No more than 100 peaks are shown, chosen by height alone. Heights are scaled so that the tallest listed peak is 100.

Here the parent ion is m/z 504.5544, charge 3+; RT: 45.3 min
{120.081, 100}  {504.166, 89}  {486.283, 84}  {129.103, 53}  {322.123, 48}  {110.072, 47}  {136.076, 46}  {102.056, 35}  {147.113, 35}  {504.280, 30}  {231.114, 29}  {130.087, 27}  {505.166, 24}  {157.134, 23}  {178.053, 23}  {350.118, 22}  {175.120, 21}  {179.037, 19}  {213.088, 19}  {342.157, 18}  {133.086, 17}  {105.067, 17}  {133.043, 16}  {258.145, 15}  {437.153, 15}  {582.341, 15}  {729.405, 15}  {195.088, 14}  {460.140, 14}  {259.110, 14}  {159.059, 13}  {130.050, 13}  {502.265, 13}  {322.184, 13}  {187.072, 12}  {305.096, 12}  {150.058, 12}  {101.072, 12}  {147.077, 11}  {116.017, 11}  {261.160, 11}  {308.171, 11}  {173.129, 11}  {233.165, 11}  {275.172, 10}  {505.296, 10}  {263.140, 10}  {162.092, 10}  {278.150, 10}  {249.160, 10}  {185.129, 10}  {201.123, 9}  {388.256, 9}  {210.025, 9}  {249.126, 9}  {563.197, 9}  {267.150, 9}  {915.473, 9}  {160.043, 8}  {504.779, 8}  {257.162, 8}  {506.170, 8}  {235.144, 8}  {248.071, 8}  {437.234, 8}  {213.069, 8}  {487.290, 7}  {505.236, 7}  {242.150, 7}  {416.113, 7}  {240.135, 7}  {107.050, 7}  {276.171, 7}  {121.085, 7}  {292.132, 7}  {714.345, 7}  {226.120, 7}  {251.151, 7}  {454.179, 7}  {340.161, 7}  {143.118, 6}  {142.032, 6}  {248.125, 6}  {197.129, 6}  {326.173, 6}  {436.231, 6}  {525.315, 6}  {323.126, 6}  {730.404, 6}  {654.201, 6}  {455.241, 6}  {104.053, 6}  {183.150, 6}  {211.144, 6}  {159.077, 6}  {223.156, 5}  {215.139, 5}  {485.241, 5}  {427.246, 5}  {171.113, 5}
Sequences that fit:
1) [Delta:H(2)C(2)]-C[Carbamidomethyl]YSC[Carbamidomethyl]GEFGHIQK | 90%
Precursor error: +5.3 ppm
Backbone bonds with an ion: 10 of 11
From protein: CCHC-type zinc finger nucleic acid binding protein (CNBP, P62633)
Protein positions: 119-130
Taxon: Homo sapiens
Order not fixed by the main ion series: C1-Y2
Peaks accounted for:
101.072 → Imm-Q
102.056 → Imm-E
110.072 → Imm-H
120.081 → Imm-F
121.085 → Imm-F isotope
129.103 → y1-H2O+
130.087 → y1-NH3+
133.043 → Imm-C(cam)
136.076 → Imm-Y
147.113 → y1+
159.059 → a1+
257.162 → y2-H2O+
258.145 → y2-NH3+
275.172 → y2+
308.171 → int GHI
322.123 → a2+
323.126 → a2+ isotope
342.157 → int FGH
350.118 → b2+
388.256 → y3+
436.231 → int GHIQ
437.153 → b3+
455.241 → int FGHI
525.315 → y4+
582.341 → y5+
654.201 → b5+
729.405 → y6+
730.404 → y6+ isotope
915.473 → y8+

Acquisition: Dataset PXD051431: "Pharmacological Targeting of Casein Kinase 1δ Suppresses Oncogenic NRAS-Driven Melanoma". Species sampled: Homo sapiens. Conditions of this sample: strain: SK-MEL-103; material: cells; treatment: bait: empty vector (FLAG-S); extract: tandem affinity purification (anti-FLAG then S-protein). Proteins were digested with trypsin. Which instrument and fragmentation? Q Exactive and HCD.